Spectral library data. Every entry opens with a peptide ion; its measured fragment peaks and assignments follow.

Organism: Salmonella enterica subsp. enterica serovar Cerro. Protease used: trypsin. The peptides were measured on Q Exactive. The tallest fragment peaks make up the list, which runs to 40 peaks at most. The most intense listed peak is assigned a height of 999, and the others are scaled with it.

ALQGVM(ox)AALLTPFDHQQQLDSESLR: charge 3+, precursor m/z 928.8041
242.150 171 internal LQ
285.155 177 internal QGV
290.118 198 internal M(ox)AA
327.167 334
370.208 276 b4
375.239 193 y3
415.163 367
441.282 179
486.201 324
557.238 249
591.309 929 y5
670.834 225 y11++
706.333 232 y6
819.421 182 y7
850.405 999 y14++
900.924 534 y15++
947.480 274 y8
957.469 328 y16++
1014.012 324 y17++
1014.511 506 y17++ M+1
1049.528 396 y18++
1075.537 400 y9
1085.056 230 y19++
1085.548 379
1102.568 183
1126.564 231 y20-CH4SO++
1127.579 244
1158.567 265 y20++
1159.068 413 y20++ M+1
1203.603 303 y10
1204.600 371 y10 M+1
1231.611 277
1236.625 214
1340.654 439 y11
1353.700 282
1401.718 462
1455.678 184 y12
1699.801 973 y14
1800.824 286
1801.852 308
Match probability: 0.99

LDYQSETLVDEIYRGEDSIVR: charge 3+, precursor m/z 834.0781
175.119 192 y1
181.097 177
183.113 62
201.123 130 a2
215.139 64 internal TL
229.118 195 b2
251.102 129
275.101 61
292.129 228 internal YQ
392.181 108 b3
407.154 53 internal DYQ
409.208 70
474.303 440 y4
475.165 134
589.250 50
604.326 72 y10++
668.846 345 y11++
697.685 66
726.358 179 y12++
775.398 90 y7
775.894 197 y13++
776.394 217 y13++ M+1
832.438 191 y14++
882.959 355 y15++
938.971 71 y16-NH3++
947.479 258 y16++
981.990 87 y17-H2O++
990.997 999 y17++
1037.509 52
1046.022 62 y18-H2O++
1046.517 261 y18-NH3++
1055.025 172 y18++
1055.528 296 y18++ M+1
1077.521 52 y9-NH3
1136.560 159 y19++
1185.563 59 y20-NH3++
1194.075 102 y20++
1194.571 179 y20++ M+1
1507.705 83
1508.693 86
Match probability: 0.99